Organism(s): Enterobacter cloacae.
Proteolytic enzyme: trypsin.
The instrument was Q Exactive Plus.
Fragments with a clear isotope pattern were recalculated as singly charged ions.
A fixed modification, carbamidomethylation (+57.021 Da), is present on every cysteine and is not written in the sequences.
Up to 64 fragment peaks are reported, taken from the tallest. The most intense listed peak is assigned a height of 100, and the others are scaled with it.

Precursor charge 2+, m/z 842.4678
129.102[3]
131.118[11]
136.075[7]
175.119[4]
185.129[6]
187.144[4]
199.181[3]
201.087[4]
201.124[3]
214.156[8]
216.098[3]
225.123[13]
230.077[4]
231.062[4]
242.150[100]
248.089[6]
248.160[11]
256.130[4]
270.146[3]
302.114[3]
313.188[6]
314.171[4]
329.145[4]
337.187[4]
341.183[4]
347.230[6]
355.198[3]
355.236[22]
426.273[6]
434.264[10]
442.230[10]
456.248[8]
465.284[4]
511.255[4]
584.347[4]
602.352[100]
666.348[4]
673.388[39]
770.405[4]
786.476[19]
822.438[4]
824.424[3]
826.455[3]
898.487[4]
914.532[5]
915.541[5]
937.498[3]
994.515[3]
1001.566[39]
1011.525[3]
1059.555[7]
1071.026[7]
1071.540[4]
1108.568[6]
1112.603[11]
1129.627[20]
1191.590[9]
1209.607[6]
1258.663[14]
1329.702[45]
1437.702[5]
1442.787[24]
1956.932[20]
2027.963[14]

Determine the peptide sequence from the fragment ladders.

From precursor m/z 842.4678 and charge 2+, the neutral mass comes to 1682.921 Da.

Start at 19.018 (water plus a proton) and follow the y series from the C-terminus:
y2 248.160: +229.142 = a gap, perhaps K + T
y3 347.230: +99.070 = V
y4 434.264: +87.034 = S
y6 602.352: +168.088 = a gap, perhaps A + P
y7 673.388: +71.036 = A
y8 786.476: +113.088 = L/I
y9 914.532: +128.056 = Q
y10 1001.566: +87.034 = S
y11 1129.627: +128.061 = Q
y12 1258.663: +129.036 = E
y13 1329.702: +71.039 = A
y14 1442.787: +113.085 = L/I
Last y ion to MH+: 241.14 = a gap, perhaps L/I + Q

Here is the b series, read from the N-terminus and starting from a proton (1.007):
b2 242.150: +241.143 = a gap, perhaps L/I + Q
b3 355.236: +113.086 = L/I
b4 426.273: +71.037 = A
b 770.405: +344.132 = a stretch that the mass alone does not identify

The steps fix [241.143]LAEQSQLA[168.088]SV[229.142], where a mass stands for residues that they leave open. Leu and Ile weigh the same, so both are written L.

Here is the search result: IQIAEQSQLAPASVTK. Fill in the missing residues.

241.143 = IQ (calculated 241.143)
168.088 = PA (calculated 168.090)
229.142 = TK (calculated 229.143)
Total: 1682.920 Da calculated, 1682.921 Da from the precursor.

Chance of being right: 99%
Labelled peaks: 248.160 y2; 347.230 y3; 434.264 y4; 602.352 y6; 673.388 y7; 786.476 y8; 914.532 y9; 1001.566 y10; 1129.627 y11; 1258.663 y12; 1329.702 y13; 1442.787 y14; 242.150 b2; 355.236 b3; 426.273 b4; 770.405 b7; 129.102 y1-H2O; 584.347 y6-H2O; 1112.603 y11-NH3; 225.123 b2-NH3; 666.348 b6-NH3; 994.515 b9-NH3; 214.156 a2; 185.129 int. IA; 201.087 int. AE; 201.124 int. VT; 216.098 int. QS; 256.130 int. PAS; 313.188 int. QIA; 314.171 int. IAE; 329.145 int. AEQ; 355.198 int. PASV; 442.230 int. QIAE; 456.248 int. PASVT; 915.541 y9 iso1